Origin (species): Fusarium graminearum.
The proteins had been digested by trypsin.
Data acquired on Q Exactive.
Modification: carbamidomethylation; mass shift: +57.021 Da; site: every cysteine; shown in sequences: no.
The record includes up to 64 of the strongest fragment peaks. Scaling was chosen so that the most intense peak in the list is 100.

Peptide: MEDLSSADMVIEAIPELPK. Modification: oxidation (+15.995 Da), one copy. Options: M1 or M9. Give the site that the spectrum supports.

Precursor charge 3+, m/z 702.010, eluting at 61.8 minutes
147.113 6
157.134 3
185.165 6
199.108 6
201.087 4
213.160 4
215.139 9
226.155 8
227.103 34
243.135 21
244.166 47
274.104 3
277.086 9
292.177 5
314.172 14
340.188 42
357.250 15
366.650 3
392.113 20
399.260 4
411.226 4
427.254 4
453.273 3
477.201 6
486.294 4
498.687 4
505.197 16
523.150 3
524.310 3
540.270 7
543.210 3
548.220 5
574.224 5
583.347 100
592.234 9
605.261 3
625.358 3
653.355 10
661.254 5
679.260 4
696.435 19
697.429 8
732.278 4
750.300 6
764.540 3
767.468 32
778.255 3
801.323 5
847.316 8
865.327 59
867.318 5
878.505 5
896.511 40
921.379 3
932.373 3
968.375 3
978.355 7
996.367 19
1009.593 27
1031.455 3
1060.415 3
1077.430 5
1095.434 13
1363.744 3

The site is M1, and the peptide is written M[Oxidation]EDLSSADMVIEAIPELPK. Checked against b_3 at 392.113, b_4 at 505.197 and b_8 at 865.327: M1 fits, no fit for M9.

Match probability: 99%
Annotated peaks: y_1 147.113, int VI-CO 185.165, int PE-CO 199.108, int EA 201.087, int VI 213.160, int IE-CO 215.139, y_2-H2O 226.155, int PE 227.103, int IE 243.135, y_2 244.166, int SAD 274.104, b_2 277.086, y_5²⁺ 292.177, int IEA 314.172, int IPE 340.188, y_3 357.250, b_3 392.113, int EAIP 411.226, int IEAI 427.254, int IPEL 453.273, a_4 477.201, y_4 486.294, b_4 505.197, b_5-H2O 574.224, y_5 583.347, b_5 592.234, b_6-H2O 661.254, b_6 679.260, y_6 696.435, b_7 750.300, y_7 767.468, b_8-CH4SO 801.323, b_8-H2O 847.316, b_8 865.327, y_8-H2O 878.505, y_8 896.511, b_9-CH4SO 932.373, a_9 968.375, b_9-H2O 978.355, b_9 996.367, y_9 1009.593, b_10-H2O 1077.430, b_10 1095.434